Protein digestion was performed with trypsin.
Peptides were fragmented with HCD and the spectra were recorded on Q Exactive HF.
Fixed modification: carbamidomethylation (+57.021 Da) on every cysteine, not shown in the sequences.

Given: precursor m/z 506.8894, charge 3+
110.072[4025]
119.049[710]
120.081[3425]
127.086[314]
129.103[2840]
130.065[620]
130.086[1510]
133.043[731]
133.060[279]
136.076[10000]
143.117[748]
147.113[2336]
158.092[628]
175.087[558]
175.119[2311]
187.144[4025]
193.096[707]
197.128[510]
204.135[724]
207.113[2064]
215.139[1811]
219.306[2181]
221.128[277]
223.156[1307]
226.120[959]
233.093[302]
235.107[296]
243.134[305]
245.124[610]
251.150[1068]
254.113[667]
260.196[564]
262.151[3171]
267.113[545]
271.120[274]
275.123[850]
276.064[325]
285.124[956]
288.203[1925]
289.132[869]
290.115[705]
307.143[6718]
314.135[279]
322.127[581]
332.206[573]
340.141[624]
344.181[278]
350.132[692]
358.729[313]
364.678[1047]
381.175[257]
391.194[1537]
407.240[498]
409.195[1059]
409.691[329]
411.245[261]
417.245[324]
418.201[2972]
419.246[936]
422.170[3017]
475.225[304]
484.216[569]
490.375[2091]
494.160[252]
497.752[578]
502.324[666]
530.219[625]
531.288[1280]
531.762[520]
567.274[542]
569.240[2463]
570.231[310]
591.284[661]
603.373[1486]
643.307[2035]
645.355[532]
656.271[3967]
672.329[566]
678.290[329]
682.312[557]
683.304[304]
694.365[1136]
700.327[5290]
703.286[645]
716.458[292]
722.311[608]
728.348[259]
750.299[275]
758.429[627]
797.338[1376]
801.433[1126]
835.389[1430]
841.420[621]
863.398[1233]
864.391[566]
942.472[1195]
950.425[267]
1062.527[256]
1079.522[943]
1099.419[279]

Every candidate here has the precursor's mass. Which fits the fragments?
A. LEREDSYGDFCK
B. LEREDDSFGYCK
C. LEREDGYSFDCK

C
The counts of b and y ions that match are 8 for A, 6 for B and 12 for C.

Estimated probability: 99%
Peak identities: imm(F) at 120.081; y1-H2O at 129.103; y1-NH3 at 130.086; imm(C(cam)) at 133.043; imm(Y) at 136.076; y1 at 147.113; a2 at 215.139; b2 at 243.134; y4++ at 285.124; y2-H2O at 289.132; y2-NH3 at 290.115; y2 at 307.143; internal SFD at 350.132; y3 at 422.170; internal ERED at 530.219; y4 at 569.240; b5 at 643.307; y5 at 656.271; a6 at 672.329; b6-H2O at 682.312; b6-NH3 at 683.304; b6 at 700.327; y11++ at 703.286; a7 at 835.389; b7 at 863.398; b8 at 950.425